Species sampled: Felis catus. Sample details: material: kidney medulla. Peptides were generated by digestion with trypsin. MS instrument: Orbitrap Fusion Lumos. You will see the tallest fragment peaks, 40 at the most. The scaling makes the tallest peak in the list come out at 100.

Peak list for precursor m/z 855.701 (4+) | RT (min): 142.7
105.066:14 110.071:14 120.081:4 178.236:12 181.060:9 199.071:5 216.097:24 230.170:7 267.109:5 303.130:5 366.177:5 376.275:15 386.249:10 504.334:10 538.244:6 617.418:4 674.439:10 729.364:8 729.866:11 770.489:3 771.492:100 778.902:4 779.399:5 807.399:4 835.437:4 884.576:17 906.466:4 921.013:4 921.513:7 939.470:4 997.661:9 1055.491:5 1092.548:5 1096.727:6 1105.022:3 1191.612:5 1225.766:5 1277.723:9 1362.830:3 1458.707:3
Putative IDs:
1. SQSSNDTFPTAMHIAAAVEVHEVLLPGLQK[TMT6plex] | 0.90
Calculated mass: 3418.7758 Da
Protein's organism: Felis catus
Order taken from the database: S1-Q2, S4-V20
Fragment annotation:
y(1): 376.275
y(2): 504.334
y(3): 617.418
y(4): 674.439
y(5): 771.492
y(5)(2+): 386.249
y(6): 884.576
y(7): 997.661
y(8): 1096.727
y(9): 1225.766
y(10): 1362.830
b(2): 216.097
b(3): 303.130
b(2)-NH3: 199.071
internal HE: 267.109
internal EVH: 366.177
internal PTAMH: 538.244
imm(H): 110.071
imm(F): 120.081
tag ion: 230.170